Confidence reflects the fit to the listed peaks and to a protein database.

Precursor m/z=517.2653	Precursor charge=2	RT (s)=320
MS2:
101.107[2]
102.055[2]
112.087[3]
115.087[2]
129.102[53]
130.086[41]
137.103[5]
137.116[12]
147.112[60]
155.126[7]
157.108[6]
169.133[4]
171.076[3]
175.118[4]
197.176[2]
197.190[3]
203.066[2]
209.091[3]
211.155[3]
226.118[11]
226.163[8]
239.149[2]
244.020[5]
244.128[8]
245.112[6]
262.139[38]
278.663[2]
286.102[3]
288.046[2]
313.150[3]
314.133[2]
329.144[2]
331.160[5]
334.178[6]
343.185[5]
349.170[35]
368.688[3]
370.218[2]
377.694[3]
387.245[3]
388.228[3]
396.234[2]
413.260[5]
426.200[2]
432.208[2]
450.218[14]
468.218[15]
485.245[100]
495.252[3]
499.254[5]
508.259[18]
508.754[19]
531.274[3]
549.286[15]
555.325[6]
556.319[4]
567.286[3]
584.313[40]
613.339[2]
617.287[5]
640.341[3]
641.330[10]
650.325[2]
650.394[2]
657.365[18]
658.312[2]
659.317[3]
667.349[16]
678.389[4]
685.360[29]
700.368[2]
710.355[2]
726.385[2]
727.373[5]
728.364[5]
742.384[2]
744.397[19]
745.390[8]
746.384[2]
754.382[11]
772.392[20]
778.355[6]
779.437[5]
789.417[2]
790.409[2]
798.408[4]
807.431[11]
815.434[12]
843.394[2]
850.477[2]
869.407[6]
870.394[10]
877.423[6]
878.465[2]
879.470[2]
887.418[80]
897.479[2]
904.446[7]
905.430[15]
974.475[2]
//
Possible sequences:
  RVGGDVTSDK, very high, 99%
Formula: C41H72N14O17 | Monoisotopic mass: 1032.5200 Da | Share of listed intensity explained: 74% | Cleavages seen: 8 of 9 | Source protein: Leucine--tRNA ligase, mitochondrial (LARS2, Q15031) | Protein positions: 434-443 | Protein's organism: Homo sapiens | Measured neutral mass: 1032.516 Da | Order not fixed by the main ion series: none
Assigned peaks: Imm-K (101.11); Imm-R-NH3 (112.09); y(1)-H2O (129.10); y(1)-NH3 (130.09); y(1) (147.11); internal-SD (203.07); b(2)-NH3 (239.15); y(2)-H2O (244.13); y(2)-NH3 (245.11); y(2) (262.14); internal-VGGD (329.14); y(3)-H2O (331.16); b(7)-H2O++ (334.18); b(7)++ (343.19); y(3) (349.17); b(4) (370.22); b(8)-H2O++ (377.69); y(4)-H2O (432.21); y(4) (450.22); b(5)-NH3 (468.22); b(5) (485.25); precursor-H2O++ (508.26); precursor-NH3++ (508.75); y(5)-H2O (531.27); y(5) (549.29); a(6) (556.32); b(6)-NH3 (567.29); b(6) (584.31); a(7) (657.37); b(7)-H2O (667.35); b(7) (685.36); a(8) (744.40); b(8)-H2O (754.38); b(8) (772.39); y(8) (778.36); b(9)-H2O (869.41); b(9)-NH3 (870.39); y(9) (877.42); b(9) (887.42)

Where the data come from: The sample was obtained from Homo sapiens. The protease used was trypsin. Fragmentation used: HCD.